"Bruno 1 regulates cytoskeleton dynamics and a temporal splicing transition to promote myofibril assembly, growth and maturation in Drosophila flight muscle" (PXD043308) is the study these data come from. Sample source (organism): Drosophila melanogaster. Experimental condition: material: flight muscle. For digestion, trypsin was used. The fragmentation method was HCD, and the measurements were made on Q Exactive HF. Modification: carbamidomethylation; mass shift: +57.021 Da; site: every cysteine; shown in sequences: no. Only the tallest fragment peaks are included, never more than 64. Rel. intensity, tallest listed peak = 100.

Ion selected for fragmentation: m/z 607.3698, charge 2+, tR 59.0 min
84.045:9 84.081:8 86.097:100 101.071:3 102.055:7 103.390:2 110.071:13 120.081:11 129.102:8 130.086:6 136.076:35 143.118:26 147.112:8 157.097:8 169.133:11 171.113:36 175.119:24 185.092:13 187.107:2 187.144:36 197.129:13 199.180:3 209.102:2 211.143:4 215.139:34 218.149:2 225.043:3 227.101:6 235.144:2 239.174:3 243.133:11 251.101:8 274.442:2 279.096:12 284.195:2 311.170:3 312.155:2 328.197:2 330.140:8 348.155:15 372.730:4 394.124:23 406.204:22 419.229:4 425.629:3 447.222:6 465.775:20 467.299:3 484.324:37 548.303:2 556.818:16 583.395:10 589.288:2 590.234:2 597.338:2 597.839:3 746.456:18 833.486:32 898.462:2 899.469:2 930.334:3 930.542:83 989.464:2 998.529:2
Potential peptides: {"AVIPSYVPLVR": "high, 99%"}
Modified residues: none
Elemental formula: C58H96N14O14
Theoretical neutral mass: 1212.7230 Da
Matched intensity: 63%
From protein: Oxygen-dependent coproporphyrinogen-III oxidase (Coprox, Q9V3D2)
Organism: Drosophila melanogaster
Explained peaks: immonium L/I = 86.097; immonium Y = 136.076; a2 = 143.118; internal PS-CO = 157.097; internal VP-CO = 169.133; b2 = 171.113; y1 = 175.119; internal PS = 185.092; internal VP = 197.129; internal IP = 211.143; internal SY = 251.101; b3 = 284.195; internal PSY = 348.155; internal PSYV = 447.222; y8²⁺ = 465.775; y4-NH3 = 467.299; y4 = 484.324; y5 = 583.395; y6 = 746.456; y7 = 833.486; y8 = 930.542